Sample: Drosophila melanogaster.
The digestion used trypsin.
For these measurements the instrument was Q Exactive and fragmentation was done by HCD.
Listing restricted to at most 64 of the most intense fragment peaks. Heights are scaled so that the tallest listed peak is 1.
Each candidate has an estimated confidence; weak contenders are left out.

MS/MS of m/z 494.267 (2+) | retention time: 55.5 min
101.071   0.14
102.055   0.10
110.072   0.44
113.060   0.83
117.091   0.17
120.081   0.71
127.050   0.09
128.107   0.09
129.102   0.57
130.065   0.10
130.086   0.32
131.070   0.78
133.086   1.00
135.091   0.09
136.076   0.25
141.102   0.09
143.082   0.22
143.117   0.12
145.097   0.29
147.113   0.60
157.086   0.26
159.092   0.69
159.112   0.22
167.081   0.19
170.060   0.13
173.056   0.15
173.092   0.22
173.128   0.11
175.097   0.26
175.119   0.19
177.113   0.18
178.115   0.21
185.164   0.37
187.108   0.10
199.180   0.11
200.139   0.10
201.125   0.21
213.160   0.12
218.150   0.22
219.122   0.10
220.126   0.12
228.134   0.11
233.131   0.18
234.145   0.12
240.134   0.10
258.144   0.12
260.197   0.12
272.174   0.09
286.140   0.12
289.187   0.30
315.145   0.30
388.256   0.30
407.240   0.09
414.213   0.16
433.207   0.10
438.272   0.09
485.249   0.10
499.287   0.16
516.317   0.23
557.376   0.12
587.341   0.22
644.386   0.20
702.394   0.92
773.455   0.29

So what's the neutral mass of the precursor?
The neutral mass is 986.519 Da, from (m/z − 1.00728) × 2.

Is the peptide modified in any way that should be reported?
No modifications to list.

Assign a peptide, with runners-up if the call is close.
DGIWQVAAK
Match probability: 0.99

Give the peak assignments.
mz,ion
101.07,immonium Q
129.10,y1-H2O+
130.09,y1-NH3+
147.11,y1+
159.09,immonium W
173.06,b2+
200.14,y2-H2O+
201.13,y2-NH3+
218.15,y2+
258.14,a3+
286.14,b3+
289.19,y3+
388.26,y4+
414.21,internal WQV
485.25,internal GIWQ
499.29,y5-NH3+
516.32,y5+
702.39,y6+

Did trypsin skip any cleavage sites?
The peptide contains none.